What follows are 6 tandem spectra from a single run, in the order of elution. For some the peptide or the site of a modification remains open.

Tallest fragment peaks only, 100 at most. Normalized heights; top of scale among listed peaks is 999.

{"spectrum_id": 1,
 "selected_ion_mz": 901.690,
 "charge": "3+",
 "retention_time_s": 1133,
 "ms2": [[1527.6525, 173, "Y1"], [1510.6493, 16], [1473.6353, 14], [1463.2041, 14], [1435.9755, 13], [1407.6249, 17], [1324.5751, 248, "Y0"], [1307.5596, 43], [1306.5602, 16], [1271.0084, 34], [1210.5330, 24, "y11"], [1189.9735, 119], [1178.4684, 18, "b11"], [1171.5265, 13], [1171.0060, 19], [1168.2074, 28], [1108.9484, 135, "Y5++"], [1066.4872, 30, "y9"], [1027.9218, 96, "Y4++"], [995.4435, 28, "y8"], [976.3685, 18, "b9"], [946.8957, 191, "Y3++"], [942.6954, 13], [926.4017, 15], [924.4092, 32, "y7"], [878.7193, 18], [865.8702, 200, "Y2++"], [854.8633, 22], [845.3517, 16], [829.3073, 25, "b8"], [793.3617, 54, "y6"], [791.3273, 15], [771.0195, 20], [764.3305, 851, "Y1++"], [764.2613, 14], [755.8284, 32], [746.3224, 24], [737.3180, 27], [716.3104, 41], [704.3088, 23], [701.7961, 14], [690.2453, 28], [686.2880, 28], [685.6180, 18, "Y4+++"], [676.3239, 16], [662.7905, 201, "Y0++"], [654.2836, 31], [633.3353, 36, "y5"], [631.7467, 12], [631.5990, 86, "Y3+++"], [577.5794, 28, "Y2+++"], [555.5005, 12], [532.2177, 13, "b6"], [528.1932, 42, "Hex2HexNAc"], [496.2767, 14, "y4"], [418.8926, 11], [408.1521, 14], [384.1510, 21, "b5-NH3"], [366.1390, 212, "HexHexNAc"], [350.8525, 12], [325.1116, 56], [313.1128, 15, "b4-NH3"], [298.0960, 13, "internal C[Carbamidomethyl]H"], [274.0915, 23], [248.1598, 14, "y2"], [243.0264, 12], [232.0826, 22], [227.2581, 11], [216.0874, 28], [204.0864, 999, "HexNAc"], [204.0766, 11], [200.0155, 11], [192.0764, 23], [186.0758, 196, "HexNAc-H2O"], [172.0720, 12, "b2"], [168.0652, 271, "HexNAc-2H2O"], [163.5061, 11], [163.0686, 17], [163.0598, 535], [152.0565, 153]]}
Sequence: N[Glycan:HexNAc2Hex6]GSAAMC[Carbamidomethyl]HFTTK (prob. 0.90)
Elemental formula: C106H171N19O58S2

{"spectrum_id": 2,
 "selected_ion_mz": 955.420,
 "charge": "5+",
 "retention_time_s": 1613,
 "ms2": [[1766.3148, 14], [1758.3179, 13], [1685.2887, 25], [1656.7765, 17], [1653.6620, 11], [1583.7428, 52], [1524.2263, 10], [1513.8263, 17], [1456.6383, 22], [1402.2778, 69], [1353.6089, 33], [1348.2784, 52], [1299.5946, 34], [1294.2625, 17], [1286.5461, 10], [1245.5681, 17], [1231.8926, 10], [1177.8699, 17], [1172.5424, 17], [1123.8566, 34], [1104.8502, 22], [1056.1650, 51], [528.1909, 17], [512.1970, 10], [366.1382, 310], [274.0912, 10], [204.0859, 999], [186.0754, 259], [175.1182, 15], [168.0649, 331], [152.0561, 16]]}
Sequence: none found

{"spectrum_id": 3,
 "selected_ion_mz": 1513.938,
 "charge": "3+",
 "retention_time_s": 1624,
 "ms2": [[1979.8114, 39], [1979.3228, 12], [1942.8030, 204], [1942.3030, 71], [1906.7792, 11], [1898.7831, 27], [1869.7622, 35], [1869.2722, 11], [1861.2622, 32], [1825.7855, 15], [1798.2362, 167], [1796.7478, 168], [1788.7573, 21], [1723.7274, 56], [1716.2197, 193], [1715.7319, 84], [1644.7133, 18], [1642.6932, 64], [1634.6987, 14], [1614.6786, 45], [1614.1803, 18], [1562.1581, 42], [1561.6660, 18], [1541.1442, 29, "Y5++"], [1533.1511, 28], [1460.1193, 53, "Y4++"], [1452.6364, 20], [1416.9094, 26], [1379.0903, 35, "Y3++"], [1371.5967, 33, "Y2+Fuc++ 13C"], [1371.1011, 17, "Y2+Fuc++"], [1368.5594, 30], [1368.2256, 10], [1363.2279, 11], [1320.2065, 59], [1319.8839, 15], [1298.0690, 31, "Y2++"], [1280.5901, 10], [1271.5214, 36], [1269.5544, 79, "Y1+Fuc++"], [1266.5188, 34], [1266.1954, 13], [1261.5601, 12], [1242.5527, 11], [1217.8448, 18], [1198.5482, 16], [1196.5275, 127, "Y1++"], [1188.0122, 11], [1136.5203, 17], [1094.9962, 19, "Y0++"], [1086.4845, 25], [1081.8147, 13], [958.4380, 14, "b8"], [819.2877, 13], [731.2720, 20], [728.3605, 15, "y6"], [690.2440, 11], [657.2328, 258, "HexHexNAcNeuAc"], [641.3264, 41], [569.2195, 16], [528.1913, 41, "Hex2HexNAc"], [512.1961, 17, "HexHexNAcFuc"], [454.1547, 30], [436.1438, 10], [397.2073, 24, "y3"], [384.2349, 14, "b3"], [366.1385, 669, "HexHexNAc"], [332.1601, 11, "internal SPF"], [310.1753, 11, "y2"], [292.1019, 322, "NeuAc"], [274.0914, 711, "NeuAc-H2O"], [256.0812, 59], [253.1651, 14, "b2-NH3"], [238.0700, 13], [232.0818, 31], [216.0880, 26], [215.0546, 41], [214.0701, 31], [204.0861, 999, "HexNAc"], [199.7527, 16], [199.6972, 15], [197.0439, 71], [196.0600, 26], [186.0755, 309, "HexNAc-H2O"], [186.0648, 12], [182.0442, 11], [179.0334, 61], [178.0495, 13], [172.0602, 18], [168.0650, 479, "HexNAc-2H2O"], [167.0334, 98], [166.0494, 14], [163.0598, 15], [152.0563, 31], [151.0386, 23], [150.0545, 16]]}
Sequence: LRNPC[Carbamidomethyl]TSEQN[Glycan:HexNAc4Hex5Fuc1NeuAc2]C[Carbamidomethyl]TSPFSYK (prob. 0.90)
Elemental formula: C181H287N33O97S2

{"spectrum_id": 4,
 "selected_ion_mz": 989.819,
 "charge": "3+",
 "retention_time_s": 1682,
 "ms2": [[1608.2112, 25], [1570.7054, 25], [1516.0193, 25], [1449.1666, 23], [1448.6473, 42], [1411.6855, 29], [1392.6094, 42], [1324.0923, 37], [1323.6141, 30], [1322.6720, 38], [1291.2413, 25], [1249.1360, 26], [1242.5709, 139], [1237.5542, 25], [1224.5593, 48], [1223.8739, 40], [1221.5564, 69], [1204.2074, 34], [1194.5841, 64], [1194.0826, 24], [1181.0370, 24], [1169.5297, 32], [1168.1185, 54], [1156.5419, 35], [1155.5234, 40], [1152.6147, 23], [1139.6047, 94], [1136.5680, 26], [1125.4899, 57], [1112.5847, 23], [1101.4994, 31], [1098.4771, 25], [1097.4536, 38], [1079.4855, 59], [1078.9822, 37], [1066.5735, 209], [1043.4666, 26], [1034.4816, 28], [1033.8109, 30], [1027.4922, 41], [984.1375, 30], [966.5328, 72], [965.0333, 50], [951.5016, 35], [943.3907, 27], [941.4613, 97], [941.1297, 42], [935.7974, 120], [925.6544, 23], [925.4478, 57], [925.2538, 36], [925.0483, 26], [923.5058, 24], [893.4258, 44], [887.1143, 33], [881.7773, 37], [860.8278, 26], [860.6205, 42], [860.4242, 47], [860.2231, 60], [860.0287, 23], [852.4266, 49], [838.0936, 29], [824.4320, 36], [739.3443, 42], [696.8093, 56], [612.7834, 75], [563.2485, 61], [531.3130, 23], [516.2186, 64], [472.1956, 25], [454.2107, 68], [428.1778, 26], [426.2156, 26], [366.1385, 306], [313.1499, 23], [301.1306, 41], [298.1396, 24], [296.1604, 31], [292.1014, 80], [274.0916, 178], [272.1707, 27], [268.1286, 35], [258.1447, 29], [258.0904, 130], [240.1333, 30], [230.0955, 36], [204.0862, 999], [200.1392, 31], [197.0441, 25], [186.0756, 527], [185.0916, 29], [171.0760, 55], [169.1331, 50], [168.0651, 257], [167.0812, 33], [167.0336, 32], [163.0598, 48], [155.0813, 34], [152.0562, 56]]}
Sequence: unknown

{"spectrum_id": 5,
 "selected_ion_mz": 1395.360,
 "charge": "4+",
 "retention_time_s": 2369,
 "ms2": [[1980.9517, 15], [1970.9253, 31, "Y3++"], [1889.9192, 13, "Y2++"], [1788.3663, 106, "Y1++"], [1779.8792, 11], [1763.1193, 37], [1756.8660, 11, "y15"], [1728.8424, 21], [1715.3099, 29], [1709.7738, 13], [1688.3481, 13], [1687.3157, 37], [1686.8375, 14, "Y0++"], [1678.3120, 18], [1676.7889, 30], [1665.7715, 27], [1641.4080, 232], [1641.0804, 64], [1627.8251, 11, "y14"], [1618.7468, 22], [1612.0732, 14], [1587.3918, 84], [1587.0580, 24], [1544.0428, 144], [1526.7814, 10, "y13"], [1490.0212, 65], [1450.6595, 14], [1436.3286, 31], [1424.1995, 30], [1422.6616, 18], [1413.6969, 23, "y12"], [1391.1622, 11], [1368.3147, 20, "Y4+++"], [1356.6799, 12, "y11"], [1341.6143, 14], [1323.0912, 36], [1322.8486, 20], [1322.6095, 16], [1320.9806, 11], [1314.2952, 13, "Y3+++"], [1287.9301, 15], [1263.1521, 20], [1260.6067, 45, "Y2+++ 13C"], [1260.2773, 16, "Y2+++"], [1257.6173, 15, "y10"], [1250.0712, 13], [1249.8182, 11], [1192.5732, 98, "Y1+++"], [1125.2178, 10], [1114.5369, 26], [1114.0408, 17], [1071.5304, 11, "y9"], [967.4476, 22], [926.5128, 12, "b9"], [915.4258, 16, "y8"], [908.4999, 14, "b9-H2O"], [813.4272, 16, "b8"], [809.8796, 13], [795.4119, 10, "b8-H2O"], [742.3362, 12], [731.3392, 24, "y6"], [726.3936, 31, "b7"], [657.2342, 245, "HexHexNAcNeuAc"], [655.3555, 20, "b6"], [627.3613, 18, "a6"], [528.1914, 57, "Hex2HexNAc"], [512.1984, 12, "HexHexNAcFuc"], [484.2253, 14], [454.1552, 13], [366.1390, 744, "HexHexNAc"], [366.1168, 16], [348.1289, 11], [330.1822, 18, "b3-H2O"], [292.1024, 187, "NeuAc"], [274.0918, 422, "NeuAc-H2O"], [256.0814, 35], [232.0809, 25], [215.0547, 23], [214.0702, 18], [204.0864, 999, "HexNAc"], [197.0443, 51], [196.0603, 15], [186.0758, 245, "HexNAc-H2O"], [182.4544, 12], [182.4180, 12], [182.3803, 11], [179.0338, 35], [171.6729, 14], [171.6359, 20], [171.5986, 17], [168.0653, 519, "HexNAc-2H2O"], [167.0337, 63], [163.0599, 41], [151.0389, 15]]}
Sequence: FSLLGHASISC[Carbamidomethyl]TVENETIGVWRPSPPTC[Carbamidomethyl]EK with an N-glycan of about 2206 Da, composition not settled (prob. 0.90)

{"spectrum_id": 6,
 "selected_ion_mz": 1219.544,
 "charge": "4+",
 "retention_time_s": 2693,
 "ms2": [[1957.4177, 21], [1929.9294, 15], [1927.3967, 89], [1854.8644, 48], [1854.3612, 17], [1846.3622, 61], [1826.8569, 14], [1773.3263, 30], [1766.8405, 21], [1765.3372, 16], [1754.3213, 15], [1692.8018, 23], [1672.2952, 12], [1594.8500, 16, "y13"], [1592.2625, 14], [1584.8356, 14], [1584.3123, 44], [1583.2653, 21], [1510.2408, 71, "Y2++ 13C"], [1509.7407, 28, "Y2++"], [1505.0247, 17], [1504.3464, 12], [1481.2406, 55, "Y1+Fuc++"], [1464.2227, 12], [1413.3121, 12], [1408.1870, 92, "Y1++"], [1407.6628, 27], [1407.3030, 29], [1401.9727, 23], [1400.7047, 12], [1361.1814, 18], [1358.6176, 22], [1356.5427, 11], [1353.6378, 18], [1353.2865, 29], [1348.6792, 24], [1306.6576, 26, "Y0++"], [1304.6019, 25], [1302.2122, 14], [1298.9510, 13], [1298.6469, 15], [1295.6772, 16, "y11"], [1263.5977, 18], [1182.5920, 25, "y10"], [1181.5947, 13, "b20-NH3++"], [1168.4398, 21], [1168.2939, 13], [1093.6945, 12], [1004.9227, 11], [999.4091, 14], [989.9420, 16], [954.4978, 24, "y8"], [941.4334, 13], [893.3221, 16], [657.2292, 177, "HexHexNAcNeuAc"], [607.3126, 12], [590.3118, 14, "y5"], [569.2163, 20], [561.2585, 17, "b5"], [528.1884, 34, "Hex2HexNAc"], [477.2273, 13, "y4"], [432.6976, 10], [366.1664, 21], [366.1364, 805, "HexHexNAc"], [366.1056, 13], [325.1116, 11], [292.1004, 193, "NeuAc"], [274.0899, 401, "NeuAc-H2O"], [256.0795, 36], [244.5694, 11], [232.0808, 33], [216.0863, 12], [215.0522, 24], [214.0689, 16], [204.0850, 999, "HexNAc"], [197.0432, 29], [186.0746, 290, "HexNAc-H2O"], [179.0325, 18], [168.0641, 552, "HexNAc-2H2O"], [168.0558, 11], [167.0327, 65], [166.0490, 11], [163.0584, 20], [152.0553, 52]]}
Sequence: AFEN[Glycan:HexNAc5Hex5Fuc1NeuAc1]VTDLQWLILDHNLLENSK (prob. 0.90)
Elemental formula: C205H324N36O99

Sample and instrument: Protein cleavage by trypsin. Method used for fragmentation: HCD.